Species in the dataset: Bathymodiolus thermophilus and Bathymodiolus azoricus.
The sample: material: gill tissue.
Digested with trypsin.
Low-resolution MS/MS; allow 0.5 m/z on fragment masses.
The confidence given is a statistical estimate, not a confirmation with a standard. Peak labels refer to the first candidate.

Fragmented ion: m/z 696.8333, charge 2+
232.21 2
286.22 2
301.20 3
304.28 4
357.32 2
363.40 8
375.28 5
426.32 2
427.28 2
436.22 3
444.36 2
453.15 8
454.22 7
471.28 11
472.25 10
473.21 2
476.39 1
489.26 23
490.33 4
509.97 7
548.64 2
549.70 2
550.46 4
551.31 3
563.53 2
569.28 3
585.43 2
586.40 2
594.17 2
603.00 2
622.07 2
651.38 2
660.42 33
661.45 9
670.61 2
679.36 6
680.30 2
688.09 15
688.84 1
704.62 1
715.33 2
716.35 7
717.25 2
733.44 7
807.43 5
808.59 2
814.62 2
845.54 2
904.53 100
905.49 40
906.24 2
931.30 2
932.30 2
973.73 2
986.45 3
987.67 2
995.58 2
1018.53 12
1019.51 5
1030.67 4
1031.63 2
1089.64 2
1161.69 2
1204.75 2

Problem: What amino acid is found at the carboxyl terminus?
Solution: That is arginine (R).

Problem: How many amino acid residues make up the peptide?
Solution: It has 13 residues.

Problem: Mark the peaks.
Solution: 363.40 -> y3+ +MGR, 563.53 -> y5+ +SI, 660.42 -> y6+ +P, 807.43 -> y7+ +F, 904.53 -> y8+ +P, 453.15 -> y8++, 1018.53 -> y9+ +N, 509.97 -> y9++, 1089.64 -> y10+ +A, 304.28 -> b3+ +STD, 375.28 -> b4+ +A, 489.26 -> b5+ +N, 733.44 -> b7+ +PF, 1030.67 -> b10+ +PSI, 1161.69 -> b11+ +M, 357.32 -> b4-H2O+, 471.28 -> b5-H2O+, 569.28 -> b6-NH3+, 716.35 -> b7-NH3+, 688.09 -> precursor-H2O++, 490.33 -> b5+ isotope, 661.45 -> y6+ isotope, 717.25 -> b7-NH3+ isotope, 808.59 -> y7+ isotope, 905.49 -> y8+ isotope, 1019.51 -> y9+ isotope, 1031.63 -> b10+ isotope

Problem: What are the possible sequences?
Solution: STDANPFPSIMGR
P(correct): 0.99
Alternatives: -

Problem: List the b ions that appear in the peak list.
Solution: b3, b4, b5, b7, b10 and b11.

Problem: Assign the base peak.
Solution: The peak at m/z 904.53 is the ion y8+, which here means the last 8 residues (PFPSIMGR), charge 1+.

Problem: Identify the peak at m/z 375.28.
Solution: m/z 375.28 is assigned as b4+, that is, the first 4 residues (STDA), charge 1+.